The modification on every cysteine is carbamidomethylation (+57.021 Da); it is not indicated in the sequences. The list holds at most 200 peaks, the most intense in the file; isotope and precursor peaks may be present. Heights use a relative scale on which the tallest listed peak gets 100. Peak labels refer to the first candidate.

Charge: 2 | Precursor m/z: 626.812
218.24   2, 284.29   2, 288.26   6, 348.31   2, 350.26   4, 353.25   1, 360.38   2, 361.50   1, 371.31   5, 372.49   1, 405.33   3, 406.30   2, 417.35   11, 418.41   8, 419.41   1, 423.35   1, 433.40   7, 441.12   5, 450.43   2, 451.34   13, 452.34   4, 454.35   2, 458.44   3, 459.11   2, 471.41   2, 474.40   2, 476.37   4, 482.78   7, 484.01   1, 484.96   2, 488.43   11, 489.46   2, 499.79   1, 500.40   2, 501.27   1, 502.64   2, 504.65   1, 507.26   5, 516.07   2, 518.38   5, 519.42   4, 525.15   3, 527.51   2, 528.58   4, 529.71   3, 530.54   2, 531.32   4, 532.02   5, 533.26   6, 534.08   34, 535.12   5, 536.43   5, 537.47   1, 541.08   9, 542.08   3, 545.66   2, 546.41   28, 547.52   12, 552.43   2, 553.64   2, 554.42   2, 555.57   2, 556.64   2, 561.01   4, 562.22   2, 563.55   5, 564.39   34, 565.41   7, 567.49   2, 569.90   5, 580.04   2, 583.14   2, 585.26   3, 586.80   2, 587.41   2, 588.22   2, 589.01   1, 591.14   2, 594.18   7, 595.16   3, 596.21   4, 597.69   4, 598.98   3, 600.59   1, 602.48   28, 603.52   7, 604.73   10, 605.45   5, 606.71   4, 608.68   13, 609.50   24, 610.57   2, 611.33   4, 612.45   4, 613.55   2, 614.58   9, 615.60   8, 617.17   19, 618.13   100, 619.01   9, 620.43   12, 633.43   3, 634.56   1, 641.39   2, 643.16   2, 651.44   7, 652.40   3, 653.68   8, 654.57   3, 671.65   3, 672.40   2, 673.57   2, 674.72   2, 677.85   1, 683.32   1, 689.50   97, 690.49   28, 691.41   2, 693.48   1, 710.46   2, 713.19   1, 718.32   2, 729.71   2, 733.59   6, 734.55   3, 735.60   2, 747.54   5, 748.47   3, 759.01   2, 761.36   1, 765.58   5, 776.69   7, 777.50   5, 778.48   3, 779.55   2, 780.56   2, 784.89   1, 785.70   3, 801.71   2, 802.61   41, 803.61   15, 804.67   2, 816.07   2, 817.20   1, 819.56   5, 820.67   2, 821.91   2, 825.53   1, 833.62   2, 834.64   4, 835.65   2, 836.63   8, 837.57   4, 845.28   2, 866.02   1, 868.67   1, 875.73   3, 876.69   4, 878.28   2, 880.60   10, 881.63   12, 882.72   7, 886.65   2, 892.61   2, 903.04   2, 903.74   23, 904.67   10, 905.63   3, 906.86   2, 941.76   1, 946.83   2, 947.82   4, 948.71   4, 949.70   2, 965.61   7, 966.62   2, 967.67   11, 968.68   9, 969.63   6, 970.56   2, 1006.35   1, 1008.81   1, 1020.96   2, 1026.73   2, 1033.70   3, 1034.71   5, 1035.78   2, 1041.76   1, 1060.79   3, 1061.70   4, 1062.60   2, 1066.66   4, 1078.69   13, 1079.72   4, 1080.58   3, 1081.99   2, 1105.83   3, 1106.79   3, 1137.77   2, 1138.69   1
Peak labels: 618.13 [p-H2O 2+], 689.50 [y6], 802.61 [y7], 534.08 [y9 2+], 564.39 [b5], 546.41 [b5-H2O], 690.49 [y6 iso1], 602.48 [y5], 903.74 [y8], 803.61 [y7 iso1], 1078.69 [b10], 451.34 [b4], 547.52 [b5-H2O iso1], 417.35 [y3], 488.43 [y4], 904.67 [y8 iso1], 603.52 [y5 iso1], 651.44 [b6], 433.40 [b4-H2O], 565.41 [b5 iso1], 965.61 [b9], 288.26 [y2], 765.58 [b7], 747.54 [b7-H2O], 350.26 [b3], 1066.66 [y9], 452.34 [b4 iso1], 1079.72 [b10 iso1], 633.43 [b6-H2O], 652.40 [b6 iso1], 489.46 [y4 iso1], 886.65 [y8-NH3], 966.62 [b9 iso1], 634.56 [b6-H2O iso1]
Candidate: ADYTLSNAEIR
Posterior probability: 0.99
Other contenders: none
Mods: none
Chemical formula: C53H85N15O20
Monoisotopic mass: 1251.6095 Da
Bond coverage: 9 of 10
Measured neutral mass: 1251.609 Da

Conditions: organism=Selaginella moellendorffii. Experimental condition: run type: fraction series; material: green tissue; extract: native protein extract, size exclusion chromatography; fraction: SEC fraction 30. enzyme=trypsin. Instrument used: Orbitrap Fusion Lumos. Fragments were measured at unit resolution, so match them within 0.5 m/z.